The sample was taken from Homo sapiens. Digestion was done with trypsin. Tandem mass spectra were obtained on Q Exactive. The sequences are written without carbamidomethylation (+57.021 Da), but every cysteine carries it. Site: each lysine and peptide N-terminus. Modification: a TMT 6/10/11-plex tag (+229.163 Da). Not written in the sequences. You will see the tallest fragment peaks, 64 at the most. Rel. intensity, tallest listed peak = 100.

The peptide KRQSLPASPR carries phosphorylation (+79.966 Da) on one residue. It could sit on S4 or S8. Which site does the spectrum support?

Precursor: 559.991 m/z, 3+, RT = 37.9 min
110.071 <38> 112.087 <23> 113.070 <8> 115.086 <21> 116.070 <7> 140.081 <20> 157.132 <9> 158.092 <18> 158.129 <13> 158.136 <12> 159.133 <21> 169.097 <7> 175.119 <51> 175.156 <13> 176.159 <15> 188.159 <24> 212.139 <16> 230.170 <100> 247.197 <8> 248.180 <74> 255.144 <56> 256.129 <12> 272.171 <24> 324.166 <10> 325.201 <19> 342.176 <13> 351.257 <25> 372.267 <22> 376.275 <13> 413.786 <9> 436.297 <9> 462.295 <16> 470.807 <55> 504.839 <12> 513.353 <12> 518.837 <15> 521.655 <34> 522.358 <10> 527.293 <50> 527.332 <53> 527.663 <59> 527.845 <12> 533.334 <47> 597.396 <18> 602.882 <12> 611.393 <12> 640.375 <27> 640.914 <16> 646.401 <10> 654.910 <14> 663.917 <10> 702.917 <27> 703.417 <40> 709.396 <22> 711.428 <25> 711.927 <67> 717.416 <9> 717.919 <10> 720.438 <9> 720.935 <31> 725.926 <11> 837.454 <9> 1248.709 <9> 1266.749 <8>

The location is S4: KRQS[+79.9663]LPASPR. The ion evidence from y5 at 527.293, y6 at 640.375 and b6 at 1248.709 matches a modified S4 and not a modification on S8.

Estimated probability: 99%
Fragment ions: 112.087 immonium R-NH3; 158.092 y1-NH3; 175.119 y1; 230.170 whole tag; 255.144 y2-NH3; 256.129 internal PAS; 272.171 y2; 342.176 y3-NH3; 372.267 b2 2+; 436.297 b3 2+; 470.807 b4-H3PO4 2+; 527.293 y5; 527.332 prec-H3PO4 3+; 527.663 prec-H3PO4 3+ isotope; 611.393 b7-H3PO4 2+; 640.375 y6; 654.910 b8-H3PO4 2+; 709.396 y7-H3PO4; 837.454 y8-H3PO4; 1248.709 b6